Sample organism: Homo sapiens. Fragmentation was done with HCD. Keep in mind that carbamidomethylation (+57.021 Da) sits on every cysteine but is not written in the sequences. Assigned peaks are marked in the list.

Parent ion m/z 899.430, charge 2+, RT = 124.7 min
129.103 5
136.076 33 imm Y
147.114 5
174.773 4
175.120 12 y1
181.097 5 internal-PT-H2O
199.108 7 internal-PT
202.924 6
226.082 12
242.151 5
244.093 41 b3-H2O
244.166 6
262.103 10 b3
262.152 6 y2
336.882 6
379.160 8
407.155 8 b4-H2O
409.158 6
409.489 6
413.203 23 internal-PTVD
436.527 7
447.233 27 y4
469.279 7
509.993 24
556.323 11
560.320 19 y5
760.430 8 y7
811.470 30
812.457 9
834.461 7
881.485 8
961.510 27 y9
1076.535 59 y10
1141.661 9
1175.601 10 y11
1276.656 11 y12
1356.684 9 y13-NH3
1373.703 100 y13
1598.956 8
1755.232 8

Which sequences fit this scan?
SSSYPTVDSNSLLGQSR [90%]

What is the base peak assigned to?
The ion y13 accounts for m/z 1373.703: the last 13 residues (PTVDSNSLLGQSR), charge 1+.

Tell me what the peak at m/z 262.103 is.
m/z 262.103 is b3: the first 3 residues (SSS), charge 1+.

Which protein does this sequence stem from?
Serine/arginine repetitive matrix protein 2 (SRRM2, Q9UQ35), residues 1142 to 1158.

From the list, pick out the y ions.
y1, y2, y4, y5, y7, y9, y10, y11, y12 and y13.